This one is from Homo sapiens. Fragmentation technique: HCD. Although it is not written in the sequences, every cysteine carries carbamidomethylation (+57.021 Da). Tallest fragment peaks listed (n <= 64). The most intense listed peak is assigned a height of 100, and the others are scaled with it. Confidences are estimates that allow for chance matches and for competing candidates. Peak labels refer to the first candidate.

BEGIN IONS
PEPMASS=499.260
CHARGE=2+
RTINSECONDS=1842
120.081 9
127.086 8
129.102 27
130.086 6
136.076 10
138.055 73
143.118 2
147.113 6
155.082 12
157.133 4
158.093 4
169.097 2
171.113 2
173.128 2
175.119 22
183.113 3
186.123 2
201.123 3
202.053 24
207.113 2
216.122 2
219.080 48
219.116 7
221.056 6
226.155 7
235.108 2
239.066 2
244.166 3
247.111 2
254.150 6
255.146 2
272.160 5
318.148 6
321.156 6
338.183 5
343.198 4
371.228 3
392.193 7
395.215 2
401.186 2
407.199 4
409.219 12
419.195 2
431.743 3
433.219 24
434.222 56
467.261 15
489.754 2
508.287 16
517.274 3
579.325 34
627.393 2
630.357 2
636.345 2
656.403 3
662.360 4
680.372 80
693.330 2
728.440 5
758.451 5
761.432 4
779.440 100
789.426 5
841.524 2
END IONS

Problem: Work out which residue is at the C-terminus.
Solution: Arginine, i.e. R.

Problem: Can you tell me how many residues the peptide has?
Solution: Peptide length = 9 residues.

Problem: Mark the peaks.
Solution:
immonium Y: 136.076
internal AV-CO: 143.118
b2-CH4SO: 155.082
y1-NH3: 158.093
internal AV: 171.113
internal VT-CO: 173.128
y1: 175.119
internal VT-H2O: 183.113
internal VT: 201.123
internal AY-CO: 207.113
b2: 219.080
internal M[+15.9949]V-CO: 219.116
internal AY: 235.108
internal M[+15.9949]V: 247.111
b3-CH4SO: 254.150
internal VTA: 272.160
b3: 318.148
y2-NH3: 321.156
y2: 338.183
internal TAVA: 343.198
internal VTAV: 371.228
y3-NH3: 392.193
b4-H2O: 401.186
y3: 409.219
b4: 419.195
parent-CH4SO++: 467.261
y4: 508.287
y5: 579.325
y6-H2O: 662.360
y6: 680.372
y7-H2O: 761.432
y7: 779.440

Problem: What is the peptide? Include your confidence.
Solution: AM[+15.9949]VTAVAYR (99%)

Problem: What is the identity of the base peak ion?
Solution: m/z 779.440 = y7; the last 7 residues (VTAVAYR), charge 1+.

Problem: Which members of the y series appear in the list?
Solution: y1, y2, y3, y4, y5, y6 and y7.

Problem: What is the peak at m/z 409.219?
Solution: m/z 409.219 = y3; the last 3 residues (AYR), charge 1+.

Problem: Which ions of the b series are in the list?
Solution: b2, b3 and b4.